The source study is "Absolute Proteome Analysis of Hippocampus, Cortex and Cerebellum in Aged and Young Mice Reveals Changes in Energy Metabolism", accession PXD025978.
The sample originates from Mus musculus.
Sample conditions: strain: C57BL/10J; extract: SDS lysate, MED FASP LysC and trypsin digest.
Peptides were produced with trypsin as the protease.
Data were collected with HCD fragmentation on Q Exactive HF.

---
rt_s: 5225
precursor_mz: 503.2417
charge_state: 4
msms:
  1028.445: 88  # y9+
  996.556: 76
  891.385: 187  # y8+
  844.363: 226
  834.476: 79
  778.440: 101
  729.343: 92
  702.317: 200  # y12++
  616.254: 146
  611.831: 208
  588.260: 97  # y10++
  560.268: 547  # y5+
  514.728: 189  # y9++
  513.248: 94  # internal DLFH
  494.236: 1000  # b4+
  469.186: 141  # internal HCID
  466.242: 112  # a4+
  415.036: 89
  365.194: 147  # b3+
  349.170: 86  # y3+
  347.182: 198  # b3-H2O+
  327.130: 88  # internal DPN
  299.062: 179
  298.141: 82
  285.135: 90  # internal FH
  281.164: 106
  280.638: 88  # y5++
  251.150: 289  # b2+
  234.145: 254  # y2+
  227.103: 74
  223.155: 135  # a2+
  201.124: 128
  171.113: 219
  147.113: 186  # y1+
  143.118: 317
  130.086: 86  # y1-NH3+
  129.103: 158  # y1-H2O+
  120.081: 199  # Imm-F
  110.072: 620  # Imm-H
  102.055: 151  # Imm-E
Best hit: HLNEIDLFHCIDPNDSK
Match confidence: firm
Chemical formula: C87H132N24O29S
Calculated mass: 2008.9313 Da
Precursor mass error: +3.2 ppm
Share of listed intensity explained: 72%
Cleavages seen: 11 of 16
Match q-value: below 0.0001
Protein match: Prostaglandin E synthase 3 (Ptges3, Q9R0Q7)
Observed mass: 2008.938 Da